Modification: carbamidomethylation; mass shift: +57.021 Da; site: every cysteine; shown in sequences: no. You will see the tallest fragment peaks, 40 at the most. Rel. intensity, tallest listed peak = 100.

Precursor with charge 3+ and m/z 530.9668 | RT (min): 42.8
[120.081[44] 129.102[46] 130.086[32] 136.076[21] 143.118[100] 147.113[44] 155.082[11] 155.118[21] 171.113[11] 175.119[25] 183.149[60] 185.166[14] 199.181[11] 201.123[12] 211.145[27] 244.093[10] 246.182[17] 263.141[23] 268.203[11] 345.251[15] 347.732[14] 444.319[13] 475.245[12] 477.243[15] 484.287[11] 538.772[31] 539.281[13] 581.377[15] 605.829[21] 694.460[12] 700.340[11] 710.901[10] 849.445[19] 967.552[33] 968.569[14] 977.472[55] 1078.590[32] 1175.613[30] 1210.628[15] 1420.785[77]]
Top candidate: GIPLDQGSELHVVVK
Confidence: confident, 99%
Competing matches: none
Mods: none | Elemental formula: C71H119N19O22 | Precursor mass error: +0.5 ppm
Ions assigned:
* 143.12 = a2+
* 1420.79 = y13+
* 183.15 = internal-IP-CO
* 129.10 = y1-H2O+
* 147.11 = y1+
* 967.55 = y9+
* 1078.59 = y10-NH3+
* 130.09 = y1-NH3+
* 211.15 = internal-IP
* 605.83 = y11++
* 246.18 = y2+
* 345.25 = y3+
* 581.38 = y5+
* 1210.63 = y11+
* 347.73 = y6++
* 444.32 = y4+
* 694.46 = y6+
* 484.29 = y9++
* 171.11 = b2+
* 244.09 = internal-DQ
* 710.90 = y13++

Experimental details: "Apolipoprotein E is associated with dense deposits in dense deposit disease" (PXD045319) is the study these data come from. Organism(s): Homo sapiens. Sample conditions: material: laser-microdissected glomeruli (FFPE kidney biopsy). The digest was prepared with trypsin.